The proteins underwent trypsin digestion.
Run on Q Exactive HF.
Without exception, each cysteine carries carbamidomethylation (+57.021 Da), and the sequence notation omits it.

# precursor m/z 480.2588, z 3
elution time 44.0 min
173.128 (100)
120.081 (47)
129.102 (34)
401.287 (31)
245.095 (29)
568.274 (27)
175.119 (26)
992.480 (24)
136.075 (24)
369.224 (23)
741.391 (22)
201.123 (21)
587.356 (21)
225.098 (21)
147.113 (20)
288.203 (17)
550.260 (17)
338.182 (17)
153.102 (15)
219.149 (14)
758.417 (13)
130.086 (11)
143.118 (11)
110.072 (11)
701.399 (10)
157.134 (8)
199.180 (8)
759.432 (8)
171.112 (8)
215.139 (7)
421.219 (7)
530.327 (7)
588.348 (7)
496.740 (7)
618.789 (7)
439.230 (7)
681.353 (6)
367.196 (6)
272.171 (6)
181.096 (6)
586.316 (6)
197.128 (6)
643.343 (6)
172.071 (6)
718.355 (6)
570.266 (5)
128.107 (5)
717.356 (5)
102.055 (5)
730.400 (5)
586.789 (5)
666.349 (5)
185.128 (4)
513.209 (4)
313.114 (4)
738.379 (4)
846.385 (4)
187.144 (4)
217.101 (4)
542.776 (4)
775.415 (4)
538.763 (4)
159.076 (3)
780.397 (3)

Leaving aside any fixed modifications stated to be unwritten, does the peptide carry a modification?
No modifications to list.

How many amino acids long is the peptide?
Residues: 13.

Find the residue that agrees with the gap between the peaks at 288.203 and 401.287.
Subtraction gives 113.084, which matches the residue mass of leucine or isoleucine (L/I) (113.084).

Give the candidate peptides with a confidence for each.
  SHLTEIGNGEILR	very strong

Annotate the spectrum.
E immonium 102.055
H immonium 110.072
y1 175.119
b2 225.098
y2 288.203
b3 338.182
y3 401.287
b4-H2O 421.219
b4 439.230
y4 530.327
b5-H2O 550.260
b5 568.274
y5 587.356
b6 681.353
y6 701.399
b7 738.379
y7-NH3 741.391
y7 758.417

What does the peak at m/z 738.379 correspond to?
mz=738.379; ion=b7; description=the first 7 residues (SHLTEIG), charge 1+